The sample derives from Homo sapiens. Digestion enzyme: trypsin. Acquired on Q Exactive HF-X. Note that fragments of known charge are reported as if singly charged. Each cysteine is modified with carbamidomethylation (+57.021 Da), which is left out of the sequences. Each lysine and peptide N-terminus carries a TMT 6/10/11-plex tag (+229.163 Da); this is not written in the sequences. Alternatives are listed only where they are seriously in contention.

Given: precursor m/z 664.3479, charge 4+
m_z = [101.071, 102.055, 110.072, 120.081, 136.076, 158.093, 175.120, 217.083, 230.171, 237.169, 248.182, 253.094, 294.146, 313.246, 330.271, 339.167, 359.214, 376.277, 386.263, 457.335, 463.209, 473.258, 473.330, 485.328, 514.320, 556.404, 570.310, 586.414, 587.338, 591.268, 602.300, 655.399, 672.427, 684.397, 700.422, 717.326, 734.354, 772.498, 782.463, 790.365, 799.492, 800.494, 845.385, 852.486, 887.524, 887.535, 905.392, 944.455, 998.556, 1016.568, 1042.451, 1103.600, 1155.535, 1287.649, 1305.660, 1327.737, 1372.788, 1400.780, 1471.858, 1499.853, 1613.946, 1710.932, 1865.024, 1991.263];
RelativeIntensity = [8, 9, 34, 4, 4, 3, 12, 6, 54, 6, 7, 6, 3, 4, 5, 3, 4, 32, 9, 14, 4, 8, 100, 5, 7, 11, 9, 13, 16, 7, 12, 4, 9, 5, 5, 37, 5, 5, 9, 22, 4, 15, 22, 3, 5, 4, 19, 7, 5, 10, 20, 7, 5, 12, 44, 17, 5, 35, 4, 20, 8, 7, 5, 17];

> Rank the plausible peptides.
ENEDQVVKVLHDAQQQCR
Assignment confidence: 0.99
Alternative assignments: nothing close

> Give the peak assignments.
- 175.120: y1
- 463.209: y3
- 591.268: y4
- 790.365: y6
- 905.392: y7
- 1042.451: y8
- 1155.535: y9
- 1710.932: y12
- 359.214: b1
- 473.258: b2
- 602.300: b3
- 717.326: b4
- 845.385: b5
- 944.455: b6
- 1400.780: b8
- 1499.853: b9
- 1865.024: b12
- 158.093: y1-NH3
- 1372.788: a8
- 1471.858: a9
- 556.404: internal VVK
- 101.071: immonium Q
- 102.055: immonium E
- 110.072: immonium H
- 230.171: cleaved tag

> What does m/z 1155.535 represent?
It is y9 at m/z 1155.535: the last 9 residues (LHDAQQQCR), charge 1+.

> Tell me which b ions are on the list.
b1, b2, b3, b4, b5, b6, b8, b9 and b12.